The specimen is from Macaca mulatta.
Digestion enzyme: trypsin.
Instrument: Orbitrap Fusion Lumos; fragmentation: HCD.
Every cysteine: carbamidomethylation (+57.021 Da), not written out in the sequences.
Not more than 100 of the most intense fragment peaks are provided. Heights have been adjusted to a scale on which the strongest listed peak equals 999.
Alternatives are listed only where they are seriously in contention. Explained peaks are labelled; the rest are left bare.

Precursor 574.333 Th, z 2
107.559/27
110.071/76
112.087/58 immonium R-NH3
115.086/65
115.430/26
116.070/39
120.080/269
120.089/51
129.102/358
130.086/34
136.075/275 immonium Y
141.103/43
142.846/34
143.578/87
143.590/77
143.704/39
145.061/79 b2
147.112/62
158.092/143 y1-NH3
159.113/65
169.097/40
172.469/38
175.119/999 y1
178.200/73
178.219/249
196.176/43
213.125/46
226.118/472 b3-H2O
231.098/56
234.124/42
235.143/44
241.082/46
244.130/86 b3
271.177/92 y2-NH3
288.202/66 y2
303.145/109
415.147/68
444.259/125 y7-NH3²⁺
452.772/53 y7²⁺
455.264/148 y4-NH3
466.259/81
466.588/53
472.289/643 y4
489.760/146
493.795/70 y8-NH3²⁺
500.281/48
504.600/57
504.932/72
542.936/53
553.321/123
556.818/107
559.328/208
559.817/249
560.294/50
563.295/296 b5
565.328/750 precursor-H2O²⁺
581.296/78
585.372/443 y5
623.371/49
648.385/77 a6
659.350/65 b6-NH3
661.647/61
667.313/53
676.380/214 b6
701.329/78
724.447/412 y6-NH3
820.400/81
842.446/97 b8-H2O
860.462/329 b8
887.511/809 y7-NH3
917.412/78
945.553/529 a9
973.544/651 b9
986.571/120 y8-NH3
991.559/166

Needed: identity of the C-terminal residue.
Arginine, i.e. R.

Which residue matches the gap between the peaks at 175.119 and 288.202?
Gap: 113.083 | Match: leucine or isoleucine (L/I) | Residue mass: 113.084

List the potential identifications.
GSVYRLPSLR
Est. probability: 0.99

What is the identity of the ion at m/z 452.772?
That's y7²⁺ at m/z 452.772, in other words the last 7 residues (YRLPSLR), charge 2+.

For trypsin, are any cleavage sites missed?
The enzyme failed to cut after R5, giving a count of 1.

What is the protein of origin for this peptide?
Histidine-rich glycoprotein (HRG, F6ZZL9), residues 456 to 465 (shared; other genes: 1).